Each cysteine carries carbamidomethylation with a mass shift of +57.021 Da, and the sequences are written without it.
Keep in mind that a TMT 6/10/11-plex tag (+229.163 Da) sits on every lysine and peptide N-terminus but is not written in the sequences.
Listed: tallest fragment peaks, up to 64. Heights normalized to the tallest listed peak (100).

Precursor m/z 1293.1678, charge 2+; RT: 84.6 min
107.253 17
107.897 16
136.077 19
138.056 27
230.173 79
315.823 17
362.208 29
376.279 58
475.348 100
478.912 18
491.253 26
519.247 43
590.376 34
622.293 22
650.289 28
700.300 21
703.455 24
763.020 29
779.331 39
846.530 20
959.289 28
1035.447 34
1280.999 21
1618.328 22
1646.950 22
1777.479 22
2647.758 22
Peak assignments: immonium Y at 136.077; whole tag at 230.173; a1 at 362.208; y1 at 376.279; y2 at 475.348; a2 at 491.253; b2 at 519.247; y3 at 590.376; a3 at 622.293; b3 at 650.289; y4 at 703.455; b4 at 779.331; b6 at 1035.447
First choice: CEMEQQSQEYNILLDVK (near certain)
Mods: only the fixed ones; Intensity explained: 64%; Cleavages seen: 8 of 16; Residues whose order the peaks leave open: C1-E2, S7-L13

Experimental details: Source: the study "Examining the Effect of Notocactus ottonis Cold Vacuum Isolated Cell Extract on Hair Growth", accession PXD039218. Skin proteins extracted, FASP trypsin digestion, TMT 10-plex labelling, basic pH reversed-phase stage-tip fractionation into 12 fractions, LC-MS/MS on Q Exactive. Recorded for this sample: organism: Mus musculus; material: skin; treatment: vehicle (propylene glycol, ethanol, water); time: 1 week; fraction: 4. Proteolytic enzyme: trypsin. Run on Q Exactive, fragmented with HCD.